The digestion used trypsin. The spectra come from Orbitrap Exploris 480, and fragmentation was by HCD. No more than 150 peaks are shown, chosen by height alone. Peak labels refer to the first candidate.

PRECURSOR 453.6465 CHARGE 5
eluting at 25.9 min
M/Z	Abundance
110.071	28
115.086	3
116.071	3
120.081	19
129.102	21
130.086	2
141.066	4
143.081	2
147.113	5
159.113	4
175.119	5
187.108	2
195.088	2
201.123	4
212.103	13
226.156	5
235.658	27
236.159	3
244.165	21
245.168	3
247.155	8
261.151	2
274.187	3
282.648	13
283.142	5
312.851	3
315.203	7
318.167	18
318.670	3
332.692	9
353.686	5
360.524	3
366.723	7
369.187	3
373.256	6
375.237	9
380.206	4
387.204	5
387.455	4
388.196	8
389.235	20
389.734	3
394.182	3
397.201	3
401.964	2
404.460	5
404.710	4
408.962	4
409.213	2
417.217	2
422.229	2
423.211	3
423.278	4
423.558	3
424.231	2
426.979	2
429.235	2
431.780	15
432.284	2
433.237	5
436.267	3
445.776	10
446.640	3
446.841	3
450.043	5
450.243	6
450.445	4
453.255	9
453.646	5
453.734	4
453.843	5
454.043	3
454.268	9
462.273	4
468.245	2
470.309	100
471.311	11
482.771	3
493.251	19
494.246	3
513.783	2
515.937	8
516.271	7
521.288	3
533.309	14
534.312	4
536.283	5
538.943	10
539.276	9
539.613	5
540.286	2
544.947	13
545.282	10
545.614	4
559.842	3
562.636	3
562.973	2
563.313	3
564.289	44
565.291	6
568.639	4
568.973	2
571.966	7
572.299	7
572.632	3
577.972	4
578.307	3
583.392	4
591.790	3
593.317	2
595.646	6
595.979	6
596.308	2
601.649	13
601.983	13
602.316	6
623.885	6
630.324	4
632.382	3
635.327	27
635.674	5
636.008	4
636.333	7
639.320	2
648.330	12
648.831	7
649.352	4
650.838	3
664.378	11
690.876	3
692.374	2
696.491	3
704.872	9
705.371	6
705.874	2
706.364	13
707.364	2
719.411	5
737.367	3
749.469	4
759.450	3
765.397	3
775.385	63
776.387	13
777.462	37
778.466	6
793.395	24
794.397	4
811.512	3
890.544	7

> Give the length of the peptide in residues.
The peptide has 20 residues.

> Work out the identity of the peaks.
110.071 immonium H | 120.081 b2-NH3++ | 129.102 y1-H2O+ | 130.086 y1-NH3+ | 147.113 y1+ | 226.156 y2-H2O+ | 244.165 y2+ | 245.168 y2+ 13C | 261.151 b4++ | 315.203 y3+ | 360.524 b9+++ | 369.187 b6++ | 387.204 internal-AFAP | 422.229 internal-RQH | 424.231 b7-H2O++ | 433.237 b7++ | 450.043 precursor-H2O^5 | 450.243 precursor-NH3^5 | 450.445 precursor-NH3^5 13C | 453.646 precursor^5 | 453.843 precursor^5 13C | 454.043 precursor^5 13C2 | 462.273 y4+ | 482.771 b8++ | 515.937 b13+++ | 516.271 b13+++ 13C | 521.288 b4+ | 533.309 y5+ | 534.312 y5+ 13C | 544.947 b14+++ | 545.282 b14+++ 13C | 545.614 b14+++ 13C2 | 577.972 b15+++ | 578.307 b15+++ 13C | 591.790 b10++ | 601.649 b16+++ | 601.983 b16+++ 13C | 602.316 b16+++ 13C2 | 632.382 y6+ | 639.320 b11-H2O++ | 648.330 b11++ | 648.831 b11++ 13C | 650.838 y12++ | 704.872 b12++ | 705.371 b12++ 13C | 705.874 b12++ 13C2 | 719.411 y7+ | 737.367 b6+

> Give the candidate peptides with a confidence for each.
* VRQHTDKVDCLLHSVAFAPK (prob. 99%)
Probably co-isolated: LKGHLDLIPVVR (3+), giving 175.119 y1+ | 274.187 y2+ | 373.256 y3+ | 436.267 b4+ | 470.309 y4+ | 583.392 y5+ | 664.378 b6+ | 777.462 b7+ | 890.544 b8+